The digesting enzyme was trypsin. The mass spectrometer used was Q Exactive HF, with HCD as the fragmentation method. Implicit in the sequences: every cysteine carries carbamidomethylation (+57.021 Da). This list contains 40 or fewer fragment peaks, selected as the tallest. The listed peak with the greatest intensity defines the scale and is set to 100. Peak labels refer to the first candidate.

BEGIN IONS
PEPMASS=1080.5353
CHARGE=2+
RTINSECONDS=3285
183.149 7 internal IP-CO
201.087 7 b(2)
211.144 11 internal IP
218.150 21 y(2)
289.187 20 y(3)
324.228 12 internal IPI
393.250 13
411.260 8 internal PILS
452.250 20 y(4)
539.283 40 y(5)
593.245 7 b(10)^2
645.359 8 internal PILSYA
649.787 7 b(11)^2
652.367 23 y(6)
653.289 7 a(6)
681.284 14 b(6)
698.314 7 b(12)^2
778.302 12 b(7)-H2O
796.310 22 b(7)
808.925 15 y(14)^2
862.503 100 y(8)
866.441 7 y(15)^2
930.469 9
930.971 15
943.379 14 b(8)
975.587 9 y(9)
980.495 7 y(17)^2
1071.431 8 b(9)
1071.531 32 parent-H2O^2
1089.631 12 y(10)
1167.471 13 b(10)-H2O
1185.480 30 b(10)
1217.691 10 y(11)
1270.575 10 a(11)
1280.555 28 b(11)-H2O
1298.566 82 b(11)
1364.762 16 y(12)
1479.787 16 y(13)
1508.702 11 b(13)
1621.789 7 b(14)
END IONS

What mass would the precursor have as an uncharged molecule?
Result 2159.056 Da; calc: (m/z − 1.00728) × 2.

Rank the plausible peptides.
EALDDHDFQNIPILSYAAK
Estimated probability: 99%

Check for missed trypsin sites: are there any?
No site was missed.